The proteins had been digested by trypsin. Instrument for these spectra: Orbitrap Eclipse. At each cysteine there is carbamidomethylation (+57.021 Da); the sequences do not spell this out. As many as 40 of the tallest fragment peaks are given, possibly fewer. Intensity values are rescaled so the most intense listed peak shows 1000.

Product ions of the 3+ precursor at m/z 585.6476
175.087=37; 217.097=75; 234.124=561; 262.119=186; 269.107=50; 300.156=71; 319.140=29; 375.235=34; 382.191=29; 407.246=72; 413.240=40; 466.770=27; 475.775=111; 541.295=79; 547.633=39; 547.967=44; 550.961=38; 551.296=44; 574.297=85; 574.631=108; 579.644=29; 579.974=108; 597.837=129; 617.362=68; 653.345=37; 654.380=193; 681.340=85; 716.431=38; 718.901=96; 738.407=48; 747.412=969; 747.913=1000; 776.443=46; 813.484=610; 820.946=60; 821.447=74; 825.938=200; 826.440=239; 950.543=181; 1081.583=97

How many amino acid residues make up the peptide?
The peptide is 15 residues long.

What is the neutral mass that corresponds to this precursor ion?
1753.921 Da [(m/z − 1.00728) × 3].

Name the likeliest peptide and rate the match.
- NFGELLMHPVLESLR 99%

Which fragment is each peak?
234.124 is a2, 262.119 is b2, 269.107 is int. MH, 300.156 is int. GEL, 319.140 is b3, 375.235 is y3, 382.191 is int. LMH, 407.246 is y7++, 413.240 is int. GELL, 466.770 is y8-H2O++, 475.775 is y8++, 541.295 is y9++, 547.633 is y14+++, 547.967 is y14+++ 13C, 579.644 is parent-H2O+++, 579.974 is parent-NH3+++, 597.837 is y10++, 617.362 is y5, 654.380 is y11++, 716.431 is y6, 718.901 is y12++, 738.407 is y13-H2O++, 747.412 is y13++, 747.913 is y13++ 13C, 813.484 is y7, 820.946 is y14++, 821.447 is y14++ 13C, 950.543 is y8, 1081.583 is y9